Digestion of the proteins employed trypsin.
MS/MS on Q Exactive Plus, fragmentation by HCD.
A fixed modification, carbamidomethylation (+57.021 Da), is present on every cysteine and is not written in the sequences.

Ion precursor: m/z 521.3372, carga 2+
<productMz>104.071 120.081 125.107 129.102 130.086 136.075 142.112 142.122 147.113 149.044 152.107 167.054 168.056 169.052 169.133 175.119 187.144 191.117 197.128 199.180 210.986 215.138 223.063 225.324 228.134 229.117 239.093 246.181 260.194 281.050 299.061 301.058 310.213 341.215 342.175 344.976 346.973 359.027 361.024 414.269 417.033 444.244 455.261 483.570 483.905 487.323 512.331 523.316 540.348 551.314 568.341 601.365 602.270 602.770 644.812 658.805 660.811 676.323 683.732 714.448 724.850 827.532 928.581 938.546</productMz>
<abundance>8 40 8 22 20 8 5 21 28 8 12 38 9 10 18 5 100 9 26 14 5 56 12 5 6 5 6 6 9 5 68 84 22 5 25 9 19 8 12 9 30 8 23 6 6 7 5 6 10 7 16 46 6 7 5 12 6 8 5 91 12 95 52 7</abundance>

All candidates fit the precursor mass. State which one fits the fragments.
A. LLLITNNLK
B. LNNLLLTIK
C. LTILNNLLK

Chosen: C (LTILNNLLK). Matched b and y ions stand at 3 for A, 7 for B and 9 for C.

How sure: very high, 99%
Fragment matches: a2 at 187.144, y7 at 827.532, y6 at 714.448, b2 at 215.138, y8 at 928.581, y5 at 601.365, y1 at 147.113, b2-H2O at 197.128, internal-LNN at 342.175, internal-ILNN at 455.261, b3-H2O at 310.213, y1-H2O at 129.102, y1-NH3 at 130.086, y2 at 260.194, y7^2+ at 414.269, y4 at 487.323, internal-LN at 228.134, internal-ILN at 341.215, parent-H2O^2+ at 512.331